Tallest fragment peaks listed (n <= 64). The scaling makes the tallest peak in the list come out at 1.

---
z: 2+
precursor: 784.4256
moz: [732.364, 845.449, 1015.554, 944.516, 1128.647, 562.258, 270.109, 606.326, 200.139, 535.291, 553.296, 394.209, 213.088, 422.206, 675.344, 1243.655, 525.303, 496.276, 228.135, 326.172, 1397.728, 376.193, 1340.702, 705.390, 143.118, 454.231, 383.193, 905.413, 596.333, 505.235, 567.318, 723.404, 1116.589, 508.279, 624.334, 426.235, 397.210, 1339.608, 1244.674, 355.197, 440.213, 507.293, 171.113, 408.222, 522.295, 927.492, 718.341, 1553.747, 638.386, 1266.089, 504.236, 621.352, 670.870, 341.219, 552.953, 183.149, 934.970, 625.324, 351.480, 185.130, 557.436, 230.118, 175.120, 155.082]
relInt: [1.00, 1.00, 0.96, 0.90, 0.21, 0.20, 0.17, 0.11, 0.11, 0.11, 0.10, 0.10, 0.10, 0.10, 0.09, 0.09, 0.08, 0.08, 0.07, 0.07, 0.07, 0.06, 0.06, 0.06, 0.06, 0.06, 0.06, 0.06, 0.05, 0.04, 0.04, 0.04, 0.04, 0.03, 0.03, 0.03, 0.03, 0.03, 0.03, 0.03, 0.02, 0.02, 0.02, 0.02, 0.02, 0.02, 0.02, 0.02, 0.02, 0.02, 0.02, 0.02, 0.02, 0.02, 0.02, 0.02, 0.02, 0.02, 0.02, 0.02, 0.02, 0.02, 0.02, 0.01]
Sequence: GLGPDLAVIGLGENSR (firm)
Molecular formula: C67H114N20O23
Precursor mass error: +0.0 ppm
Intensity explained: 89%
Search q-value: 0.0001
Organism: Trichoplusia ni
Observed mass: 1566.837 Da
Ion assignments: y1 = 175.120 | y3 = 376.193 | y4 = 505.235 | y5 = 562.258 | y6 = 675.344 | y7 = 732.364 | y8 = 845.449 | y9 = 944.516 | y10 = 1015.554 | y10^2 = 508.279 | y11 = 1128.647 | y12 = 1243.655 | y13 = 1340.702 | y13^2 = 670.870 | y14 = 1397.728 | b2 = 171.113 | b3 = 228.135 | b5 = 440.213 | b6 = 553.296 | b7 = 624.334 | b8 = 723.404 | y9-NH3 = 927.492 | b5-H2O = 422.206 | b6-H2O = 535.291 | b7-H2O = 606.326 | b8-H2O = 705.390 | a2 = 143.118 | a3 = 200.139 | a6 = 525.303 | GP internal = 155.082 | LA internal = 185.130 | PD internal = 213.088 | GPD internal = 270.109 | PDL internal = 326.172 | AVIG internal = 341.219 | LGPD internal = 383.193 | PDLA internal = 397.210 | PDLAV internal = 496.276

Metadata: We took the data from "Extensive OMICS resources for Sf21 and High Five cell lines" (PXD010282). The study covers Spodoptera frugiperda and Trichoplusia ni. The sample: strain: High Five; material: cells; extract: tryptic peptides, high pH reversed-phase prefractionated; method: MaxQuant Andromeda peak list, HCD FTMS. Protein digestion was performed with trypsin. Peaks come from MaxQuant's processed lists, in which most multiply charged fragments are given as 1+.